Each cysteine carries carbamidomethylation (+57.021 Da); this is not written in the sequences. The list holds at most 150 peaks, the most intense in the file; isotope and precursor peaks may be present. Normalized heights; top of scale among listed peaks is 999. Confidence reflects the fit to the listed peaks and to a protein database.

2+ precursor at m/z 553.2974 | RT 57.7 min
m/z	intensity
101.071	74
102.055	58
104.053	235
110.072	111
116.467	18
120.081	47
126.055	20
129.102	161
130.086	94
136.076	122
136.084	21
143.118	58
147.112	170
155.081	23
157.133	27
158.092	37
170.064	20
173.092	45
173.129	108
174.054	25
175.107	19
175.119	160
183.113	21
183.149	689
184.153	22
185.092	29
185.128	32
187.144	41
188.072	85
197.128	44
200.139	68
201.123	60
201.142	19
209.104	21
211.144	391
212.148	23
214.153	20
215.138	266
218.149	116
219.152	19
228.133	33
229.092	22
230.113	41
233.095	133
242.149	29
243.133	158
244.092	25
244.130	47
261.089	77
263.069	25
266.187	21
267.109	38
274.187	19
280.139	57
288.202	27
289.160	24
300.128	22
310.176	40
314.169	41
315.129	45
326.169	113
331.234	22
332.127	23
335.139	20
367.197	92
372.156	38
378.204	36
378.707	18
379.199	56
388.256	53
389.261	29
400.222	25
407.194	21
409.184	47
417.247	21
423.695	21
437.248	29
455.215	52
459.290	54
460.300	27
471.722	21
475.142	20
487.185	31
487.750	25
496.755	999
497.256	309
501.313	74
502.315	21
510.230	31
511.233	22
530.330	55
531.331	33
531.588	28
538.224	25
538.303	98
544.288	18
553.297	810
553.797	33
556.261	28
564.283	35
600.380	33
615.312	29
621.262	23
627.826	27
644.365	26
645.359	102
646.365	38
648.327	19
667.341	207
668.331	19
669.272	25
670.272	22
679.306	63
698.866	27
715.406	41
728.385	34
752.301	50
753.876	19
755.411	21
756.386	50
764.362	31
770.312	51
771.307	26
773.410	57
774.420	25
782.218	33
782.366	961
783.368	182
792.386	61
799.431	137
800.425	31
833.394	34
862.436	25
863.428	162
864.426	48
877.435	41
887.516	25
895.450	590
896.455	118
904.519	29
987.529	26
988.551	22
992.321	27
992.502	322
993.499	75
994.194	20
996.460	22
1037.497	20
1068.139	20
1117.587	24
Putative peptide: IPIDETYVR
Posterior probability: 0.99
Also possible: -
Modified residues: none
Elemental formula: C50H80N12O16
Error: -1.2 ppm
Share of listed intensity explained: 53%
Cleavages seen: 7 of 8
Residues whose order the peaks leave open: E5-T6
Peak identities:
y1: 175.119
y2: 274.187
y3: 437.248
y5: 667.341
y6: 782.366
y7: 895.450
y8: 992.502
y8++: 496.755
b2: 211.144
y1-NH3: 158.092
y6-H2O: 764.362
y7-H2O: 877.435
y8-H2O++: 487.750
a2: 183.149
parent-H2O++: 544.288
parent++: 553.297
PID internal: 326.169
PIDE internal: 455.215
PIDET internal: 556.261
imm. E: 102.055
imm. Y: 136.076
a2 13C: 184.153
b2 13C: 212.148
y8++ 13C: 497.256
parent++ 13C: 553.797
y6 13C: 783.368
y7 13C: 896.455
y8 13C: 993.499

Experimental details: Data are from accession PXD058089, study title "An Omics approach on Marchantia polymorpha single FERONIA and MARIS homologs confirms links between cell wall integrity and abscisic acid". This one is from Marchantia polymorpha. The sample: run type: fraction series; material: thallus with rhizoids; pooled conditions: Tak-1, Tak-2, Mpfer-1, Mpmri-1; extract: strong cation exchange fractionation; fraction: SCX fraction 6. The digestion used trypsin. The measurements used Q Exactive Plus as the mass spectrometer and HCD for fragmentation.